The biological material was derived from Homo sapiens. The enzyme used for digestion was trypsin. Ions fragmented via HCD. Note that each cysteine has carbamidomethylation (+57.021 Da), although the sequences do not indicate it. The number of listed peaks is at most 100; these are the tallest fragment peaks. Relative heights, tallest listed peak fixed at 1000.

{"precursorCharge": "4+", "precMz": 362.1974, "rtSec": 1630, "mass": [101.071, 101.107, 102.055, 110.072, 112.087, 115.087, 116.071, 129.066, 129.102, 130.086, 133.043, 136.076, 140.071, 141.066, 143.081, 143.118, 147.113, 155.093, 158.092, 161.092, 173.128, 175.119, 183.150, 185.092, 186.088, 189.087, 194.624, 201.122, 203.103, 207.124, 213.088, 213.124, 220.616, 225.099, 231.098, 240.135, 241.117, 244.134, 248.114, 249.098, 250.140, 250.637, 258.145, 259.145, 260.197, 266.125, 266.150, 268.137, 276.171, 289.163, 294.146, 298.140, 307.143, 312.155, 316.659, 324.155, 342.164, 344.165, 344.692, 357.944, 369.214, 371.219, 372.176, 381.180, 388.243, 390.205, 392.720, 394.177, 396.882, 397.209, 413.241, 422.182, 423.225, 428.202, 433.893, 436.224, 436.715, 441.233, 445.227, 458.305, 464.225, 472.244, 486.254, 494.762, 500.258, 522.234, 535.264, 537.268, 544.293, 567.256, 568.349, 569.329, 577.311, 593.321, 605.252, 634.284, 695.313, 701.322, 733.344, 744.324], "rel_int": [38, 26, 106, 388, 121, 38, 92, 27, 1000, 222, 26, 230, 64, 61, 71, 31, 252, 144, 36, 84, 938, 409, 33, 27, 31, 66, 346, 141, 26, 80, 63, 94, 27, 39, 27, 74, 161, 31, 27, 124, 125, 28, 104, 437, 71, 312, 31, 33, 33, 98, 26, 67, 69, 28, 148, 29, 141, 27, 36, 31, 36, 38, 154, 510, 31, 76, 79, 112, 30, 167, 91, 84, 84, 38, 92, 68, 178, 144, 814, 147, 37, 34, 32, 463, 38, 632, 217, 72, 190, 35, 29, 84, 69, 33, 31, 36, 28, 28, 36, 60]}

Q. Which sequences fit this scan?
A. KETVVKEDEGRR [0.99]

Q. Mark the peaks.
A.
  175.119 y1
  388.243 y3
  194.624 y3^2
  130.086 y3^3
  259.145 y4^2
  316.659 y5^2
  381.180 y6^2
  445.227 y7^2
  494.762 y8^2
  544.293 y9^2
  396.882 y10^3
  258.145 b2
  158.092 y1-NH3
  500.258 y4-NH3
  250.140 y4-H2O^2
  744.324 y6-NH3
  372.176 y6-H2O^2
  436.224 y7-H2O^2
  436.715 y7-NH3^2
  240.135 b2-H2O
  241.117 b2-NH3
  342.164 b3-NH3
  441.233 b4-NH3
  101.107 a1
  357.944 parent-NH3^4
  102.055 immonium E
  112.087 immonium R-NH3

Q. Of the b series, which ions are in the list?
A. b2.

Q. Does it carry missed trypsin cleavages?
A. 3, C-terminal to K1, K6 and R11.

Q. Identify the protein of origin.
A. Tyrosine-protein kinase BAZ1B (BAZ1B, Q9UIG0), residues 176 to 187.

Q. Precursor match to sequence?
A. The m/z should be 362.1981 in theory, so the error is -2.0 ppm.